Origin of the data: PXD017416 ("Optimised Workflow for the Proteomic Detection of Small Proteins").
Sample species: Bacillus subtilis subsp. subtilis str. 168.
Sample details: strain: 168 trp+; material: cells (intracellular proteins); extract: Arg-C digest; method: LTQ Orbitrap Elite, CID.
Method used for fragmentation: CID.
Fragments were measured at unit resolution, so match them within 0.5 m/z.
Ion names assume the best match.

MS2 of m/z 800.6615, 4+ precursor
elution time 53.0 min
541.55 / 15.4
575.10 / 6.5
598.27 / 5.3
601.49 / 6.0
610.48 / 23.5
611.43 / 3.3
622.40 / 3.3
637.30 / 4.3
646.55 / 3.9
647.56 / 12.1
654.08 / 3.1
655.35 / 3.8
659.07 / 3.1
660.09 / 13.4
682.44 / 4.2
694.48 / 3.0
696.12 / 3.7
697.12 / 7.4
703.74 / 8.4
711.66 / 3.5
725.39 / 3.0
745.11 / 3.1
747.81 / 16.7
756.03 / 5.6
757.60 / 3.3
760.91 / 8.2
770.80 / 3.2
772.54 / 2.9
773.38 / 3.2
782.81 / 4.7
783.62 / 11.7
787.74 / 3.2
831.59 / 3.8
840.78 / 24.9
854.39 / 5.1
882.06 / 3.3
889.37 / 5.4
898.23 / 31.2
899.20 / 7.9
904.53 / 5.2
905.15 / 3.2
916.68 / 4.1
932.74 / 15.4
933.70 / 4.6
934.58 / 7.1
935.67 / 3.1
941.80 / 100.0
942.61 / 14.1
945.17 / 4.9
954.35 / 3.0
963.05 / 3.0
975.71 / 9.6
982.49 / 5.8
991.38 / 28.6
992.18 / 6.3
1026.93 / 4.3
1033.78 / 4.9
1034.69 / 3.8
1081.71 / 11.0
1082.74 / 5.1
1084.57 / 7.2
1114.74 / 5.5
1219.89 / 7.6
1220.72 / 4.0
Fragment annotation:
* 541.55 = y9 2+
* 610.48 = b11 2+
* 647.56 = y11 2+
* 660.09 = b12 2+
* 703.74 = b13 2+
* 747.81 = y13 2+
* 760.91 = b14 2+
* 840.78 = y15 2+
* 898.23 = y16 2+
* 932.74 = y17-H2O 2+
* 934.58 = b8
* 935.67 = b8 isotope
* 941.80 = y17 2+
* 991.38 = y18 2+
* 1033.78 = b9
* 1034.69 = b9 isotope
* 1081.71 = y9
* 1082.74 = y9 isotope
* 1219.89 = b11
* 1220.72 = b11 isotope
Peptide call: YLTGKEIEVDAVSDGETVVIPGIMEHIER 90%
Theoretical neutral mass: 3198.6118 Da; Share of listed intensity explained: 62%; Source protein: Carbamoyl phosphate synthase pyrimidine-specific large chain (pyrAB, P25994); Protein positions: 747-775; Order taken from the database: Y1-E8, D10-A11, G15-E16, T17-V18, V19-I20, P21-R29